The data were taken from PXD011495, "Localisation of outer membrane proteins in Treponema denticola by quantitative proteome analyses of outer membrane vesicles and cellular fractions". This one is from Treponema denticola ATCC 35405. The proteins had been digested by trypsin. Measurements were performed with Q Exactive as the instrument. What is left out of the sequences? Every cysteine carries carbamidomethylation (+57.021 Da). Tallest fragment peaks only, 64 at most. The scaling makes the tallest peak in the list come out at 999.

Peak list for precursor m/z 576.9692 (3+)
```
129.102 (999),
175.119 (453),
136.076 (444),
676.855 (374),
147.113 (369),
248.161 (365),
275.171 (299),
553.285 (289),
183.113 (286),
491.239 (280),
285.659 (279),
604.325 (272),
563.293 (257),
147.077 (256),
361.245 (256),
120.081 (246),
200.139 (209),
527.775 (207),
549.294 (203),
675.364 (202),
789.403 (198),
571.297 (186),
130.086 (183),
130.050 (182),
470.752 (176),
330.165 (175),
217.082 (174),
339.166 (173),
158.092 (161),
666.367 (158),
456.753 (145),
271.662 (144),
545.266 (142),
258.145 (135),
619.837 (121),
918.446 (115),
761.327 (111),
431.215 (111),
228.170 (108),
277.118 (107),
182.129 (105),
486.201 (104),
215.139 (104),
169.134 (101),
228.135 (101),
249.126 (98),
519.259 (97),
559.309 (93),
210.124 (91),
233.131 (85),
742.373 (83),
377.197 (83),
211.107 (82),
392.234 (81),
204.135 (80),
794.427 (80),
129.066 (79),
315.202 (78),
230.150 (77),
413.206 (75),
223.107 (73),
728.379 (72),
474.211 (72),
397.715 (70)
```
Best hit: RRQELQENAINMAR
ID confidence: very high, 99%
Modifications: none | Formula: C69H121N27O23S | Calculated mass: 1727.8849 Da | Share of listed intensity explained: 36% | Bonds covered: 9 of 13 | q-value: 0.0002 | From protein: Flagellar M-ring protein FliF (fliF, Q73NE0) | Position in protein: 537-550 | Organism: Treponema denticola | Measured neutral mass: 1727.886 Da | Order not shown by the fragments: R1-E4, L5-Q6
Assignments: y1 (175.12) | b11^2 (676.86) | b4-NH3 (553.29) | y4 (491.24) | b4^2 (285.66) | y5 (604.33) | b9^2 (563.29) | b8^2 (527.78) | y6 (675.36) | y7 (789.40) | p-NH3^3 (571.30) | b7^2 (470.75) | y1-NH3 (158.09) | b5-NH3 (666.37) | b10^2 (619.84) | y8 (918.45) | b8-NH3^2 (519.26) | b12^2 (742.37) | y3 (377.20) | b6-NH3 (794.43) | y4-NH3 (474.21) | b6-NH3^2 (397.72)